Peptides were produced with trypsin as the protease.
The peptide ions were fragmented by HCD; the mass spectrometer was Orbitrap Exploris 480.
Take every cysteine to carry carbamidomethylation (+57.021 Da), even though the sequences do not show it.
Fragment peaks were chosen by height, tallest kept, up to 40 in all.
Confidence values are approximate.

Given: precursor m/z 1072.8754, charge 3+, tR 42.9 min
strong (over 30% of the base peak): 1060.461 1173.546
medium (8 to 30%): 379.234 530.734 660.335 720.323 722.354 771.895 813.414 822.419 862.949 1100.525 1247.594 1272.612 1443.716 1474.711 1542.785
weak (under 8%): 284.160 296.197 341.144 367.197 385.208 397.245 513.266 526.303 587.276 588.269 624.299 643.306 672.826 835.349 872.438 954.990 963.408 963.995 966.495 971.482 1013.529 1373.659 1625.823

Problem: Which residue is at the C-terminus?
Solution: K, that is, lysine.

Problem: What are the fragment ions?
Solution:
720.323 y6
835.349 y7
963.408 y9
1060.461 y10
530.734 y10++
1173.546 y11
587.276 y11++
1272.612 y12
1373.659 y13
1474.711 y14
385.208 b4
513.266 b5
660.335 b6
971.482 b9
1100.525 b10
1247.594 b11
1443.716 b13
1542.785 b14
367.197 b4-H2O
643.306 b6-NH3
1625.823 b15-H2O
296.197 internal PVV
341.144 internal PGAD
397.245 internal PVVT
588.269 internal PDVEF

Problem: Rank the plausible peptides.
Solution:
1. IGVDQFPDVEFPVVTVTTVLPGADPESMEK (99%)

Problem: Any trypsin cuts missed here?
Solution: Count: 0.

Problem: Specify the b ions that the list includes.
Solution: b4, b5, b6, b9, b10, b11, b13 and b14.